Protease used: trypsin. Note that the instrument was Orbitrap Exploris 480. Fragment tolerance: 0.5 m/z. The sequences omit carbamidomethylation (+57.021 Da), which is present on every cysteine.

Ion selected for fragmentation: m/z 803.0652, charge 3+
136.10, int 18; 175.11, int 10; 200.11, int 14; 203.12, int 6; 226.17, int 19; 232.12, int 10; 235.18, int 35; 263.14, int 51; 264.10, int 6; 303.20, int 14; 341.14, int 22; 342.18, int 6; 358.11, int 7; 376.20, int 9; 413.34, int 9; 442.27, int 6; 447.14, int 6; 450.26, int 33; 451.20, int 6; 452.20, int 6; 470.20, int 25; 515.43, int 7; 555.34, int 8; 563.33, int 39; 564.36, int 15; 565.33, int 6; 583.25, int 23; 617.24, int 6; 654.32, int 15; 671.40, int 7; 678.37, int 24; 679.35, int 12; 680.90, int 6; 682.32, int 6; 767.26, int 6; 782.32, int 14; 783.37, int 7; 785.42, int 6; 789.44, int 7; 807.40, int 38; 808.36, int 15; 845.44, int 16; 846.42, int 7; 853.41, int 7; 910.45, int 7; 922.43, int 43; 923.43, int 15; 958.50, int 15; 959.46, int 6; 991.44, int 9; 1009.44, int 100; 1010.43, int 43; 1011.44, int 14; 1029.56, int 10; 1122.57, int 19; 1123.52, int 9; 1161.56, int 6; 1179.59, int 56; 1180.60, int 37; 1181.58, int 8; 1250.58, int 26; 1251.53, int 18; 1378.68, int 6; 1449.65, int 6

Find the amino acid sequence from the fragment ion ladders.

Taking the precursor at m/z 803.0652 with its charge of 3+, we get a neutral mass of 2406.174 Da.

y ladder from the C-terminus, baseline water + proton = 19.018:
y1 175.11: +156.09 = R
y2 232.12: +57.01 = G
y3 303.20: +71.08 = A
y4 450.26: +147.06 = F
y5 563.33: +113.07 = L/I
y6 678.37: +115.04 = D
y7 807.40: +129.03 = E
y8 922.43: +115.03 = D
y9 1009.44: +87.01 = S
y10 1122.57: +113.13 = L/I
y11 1179.59: +57.02 = G
y12 1250.58: +70.99 = A
y13 1378.68: +128.10 = K/Q
y14 1449.65: +70.97 = A
The whole peptide (MH+) lies 957.53 above the last y ion, matching an open gap

In the b series, reading runs from the N-terminus and begins at a proton (1.007):
b2 263.14: +262.13 = tentatively D + F, or D + M(+15.99), or M + M, or V + Y, order unknown
b3 376.20: +113.06 = L/I
b 845.44: +469.24 = an open gap
b 958.50: +113.06 = L/I
b 1029.56: +71.06 = A

These steps get as far as [262.13]L[469.24]LA(K/Q)AGLSDEDLFAGR, leaving the gaps open. Mass does not tell L from I, so L stands for either.

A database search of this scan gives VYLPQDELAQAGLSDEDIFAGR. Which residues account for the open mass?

262.13 = VY (calculated 262.132)
469.24 = PQDE (calculated 469.181)
The peptide's calculated mass is 2406.170 Da.

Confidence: 99%
Fragment assignments: 136.10 (immonium Y) | 175.11 (y1) | 232.12 (y2) | 235.18 (a2) | 263.14 (b2) | 303.20 (y3) | 376.20 (b3) | 450.26 (y4) | 451.20 (y4+i) | 563.33 (y5) | 564.36 (y5+i) | 583.25 (b5-H2O) | 678.37 (y6) | 679.35 (y6+i) | 680.90 (y13-H2O²⁺) | 782.32 (y15²⁺) | 789.44 (y7-H2O) | 807.40 (y7) | 808.36 (y7+i) | 845.44 (b7) | 922.43 (y8) | 923.43 (y8+i) | 958.50 (b8) | 959.46 (b8+i) | 991.44 (y9-H2O) | 1009.44 (y9) | 1010.43 (y9+i) | 1029.56 (b9) | 1122.57 (y10) | 1123.52 (y10+i) | 1161.56 (y11-H2O) | 1179.59 (y11) | 1180.60 (y11+i) | 1250.58 (y12) | 1251.53 (y12+i) | 1378.68 (y13) | 1449.65 (y14)